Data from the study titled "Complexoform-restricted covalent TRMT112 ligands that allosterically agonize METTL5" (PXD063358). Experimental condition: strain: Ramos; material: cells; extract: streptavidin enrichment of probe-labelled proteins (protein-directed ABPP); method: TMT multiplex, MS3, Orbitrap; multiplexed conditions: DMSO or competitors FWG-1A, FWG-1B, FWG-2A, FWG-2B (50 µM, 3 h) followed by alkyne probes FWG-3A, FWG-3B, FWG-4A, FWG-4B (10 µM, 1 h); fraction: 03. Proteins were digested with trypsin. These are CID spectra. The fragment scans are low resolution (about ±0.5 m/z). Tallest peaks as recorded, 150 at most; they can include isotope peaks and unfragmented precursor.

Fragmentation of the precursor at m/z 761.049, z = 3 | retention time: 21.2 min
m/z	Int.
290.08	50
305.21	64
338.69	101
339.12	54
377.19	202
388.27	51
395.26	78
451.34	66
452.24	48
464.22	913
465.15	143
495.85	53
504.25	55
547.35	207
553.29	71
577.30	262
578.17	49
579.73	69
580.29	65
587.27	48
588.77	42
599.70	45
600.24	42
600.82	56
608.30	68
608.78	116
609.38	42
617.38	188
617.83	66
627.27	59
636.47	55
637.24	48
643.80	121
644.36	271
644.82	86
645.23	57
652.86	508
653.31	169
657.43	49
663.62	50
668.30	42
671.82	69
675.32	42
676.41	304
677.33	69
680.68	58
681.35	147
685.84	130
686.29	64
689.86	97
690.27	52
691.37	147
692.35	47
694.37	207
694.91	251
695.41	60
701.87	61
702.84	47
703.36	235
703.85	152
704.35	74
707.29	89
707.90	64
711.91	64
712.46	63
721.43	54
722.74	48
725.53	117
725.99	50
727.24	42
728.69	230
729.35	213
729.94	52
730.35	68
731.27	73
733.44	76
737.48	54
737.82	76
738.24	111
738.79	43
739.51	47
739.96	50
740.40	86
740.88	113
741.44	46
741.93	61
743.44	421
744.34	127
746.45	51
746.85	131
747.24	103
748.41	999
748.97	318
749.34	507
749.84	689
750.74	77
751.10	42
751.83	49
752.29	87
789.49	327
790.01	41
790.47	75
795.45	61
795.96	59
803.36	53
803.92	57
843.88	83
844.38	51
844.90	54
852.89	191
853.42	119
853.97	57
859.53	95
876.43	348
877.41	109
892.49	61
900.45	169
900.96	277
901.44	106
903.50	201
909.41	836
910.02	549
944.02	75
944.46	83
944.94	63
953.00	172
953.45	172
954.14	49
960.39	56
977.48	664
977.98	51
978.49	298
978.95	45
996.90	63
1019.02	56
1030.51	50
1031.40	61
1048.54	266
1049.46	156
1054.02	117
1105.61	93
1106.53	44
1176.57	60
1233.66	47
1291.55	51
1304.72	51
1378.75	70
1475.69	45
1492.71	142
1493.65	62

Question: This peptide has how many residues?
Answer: It contains 18 residues.

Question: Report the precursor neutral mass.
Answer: Multiplying (m/z − 1.00728) by 3 gives a neutral mass of 2280.125 Da.

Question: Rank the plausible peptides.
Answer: NK(+304.21)EINSDQATQGNISSDR - 99%

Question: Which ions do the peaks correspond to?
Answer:
  290.08 y2
  377.19 y3
  464.22 y4
  577.30 y5
  691.37 y6
  748.41 y7
  876.43 y8
  977.48 y9
  1048.54 y10
  1176.57 y11
  588.77 y11^2+
  1291.55 y12
  689.86 y13^2+
  1492.71 y14
  746.85 y14^2+
  803.36 y15^2+
  547.35 b2
  676.41 b3
  338.69 b3^2+
  789.49 b4
  903.50 b5
  1105.61 b7
  1233.66 b8
  617.38 b8^2+
  1304.72 b9
  652.86 b9^2+
  703.36 b10^2+
  795.96 b12^2+
  852.89 b13^2+
  909.41 b14^2+
  953.00 b15^2+
  1054.02 b17^2+
  643.80 b9-H2O^2+
  694.37 b10-H2O^2+
  900.45 b14-H2O^2+
  944.46 b15-NH3^2+ or b15-H2O^2+
  465.15 y4 iso1
  578.17 y5 iso1
  677.33 b3 iso1
  692.35 y6 iso1
  877.41 y8 iso1
  1049.46 y10 iso1
  1106.53 b7 iso1
  1493.65 y14 iso1

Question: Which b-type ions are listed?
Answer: b2, b3, b4, b5, b7, b8, b9, b10, b12, b13, b14, b15 and b17.